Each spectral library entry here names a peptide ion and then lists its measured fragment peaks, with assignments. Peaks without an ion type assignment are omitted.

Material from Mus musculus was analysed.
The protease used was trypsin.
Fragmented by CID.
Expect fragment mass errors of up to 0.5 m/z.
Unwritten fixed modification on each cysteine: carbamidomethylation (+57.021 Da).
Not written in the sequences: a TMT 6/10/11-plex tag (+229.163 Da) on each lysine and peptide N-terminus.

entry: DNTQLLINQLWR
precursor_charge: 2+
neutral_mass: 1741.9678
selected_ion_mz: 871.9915
peak_list:
  1568.79: 9  # b11
  1399.53: 10  # y11 M+1
  1398.50: 21  # y11
  1382.58: 14  # b10
  1284.48: 10  # y10
  1269.39: 8  # b9
  1183.45: 10  # y9
  1141.46: 8  # b8
  1055.63: 20  # y8
  1027.29: 29  # b7
  942.35: 20  # y7
  914.43: 38  # b6
  863.23: 100  # prec-H2O++
  829.27: 21  # y6
  801.19: 26  # b5
  716.20: 22  # y5
  688.13: 19  # b4
  560.12: 6  # b3
  459.09: 7  # b2
  345.09: 12  # b1
Estimated confidence: 99%

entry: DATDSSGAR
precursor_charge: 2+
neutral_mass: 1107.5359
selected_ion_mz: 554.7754
peak_list:
  934.48: 13  # b8
  863.27: 8  # b7
  806.25: 4  # b6
  764.25: 14  # y8
  719.16: 4  # b5
  693.29: 4  # y7
  633.27: 9  # b4 M+1
  632.26: 96  # b4
  614.28: 2  # b4-H2O
  545.85: 38  # prec-H2O++
  517.23: 3  # b3
  478.25: 8  # y5 M+1
  477.24: 100  # y5
  459.11: 3  # y5-H2O
  416.33: 4  # b2
  390.22: 2  # y4
  345.22: 11  # b1
  286.21: 3  # y3-NH3
  175.15: 2  # y1
Estimated confidence: 99%

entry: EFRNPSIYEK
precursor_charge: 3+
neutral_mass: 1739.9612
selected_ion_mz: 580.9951
peak_list:
  965.47: 41  # y6
  781.43: 34  # y4
  691.98: 100  # y9++
  669.37: 20  # y3 M+1
  668.22: 78  # y3
  618.60: 29  # y8++ or b8++
  575.04: 77  # prec-H2O+++
  537.37: 27  # b7++
  505.30: 49  # y2
  480.87: 26  # b6++
  388.73: 63  # b4++
  376.23: 64  # y1
  359.28: 27  # b1 or y1-NH3
  331.63: 32  # b3++
Estimated confidence: 99%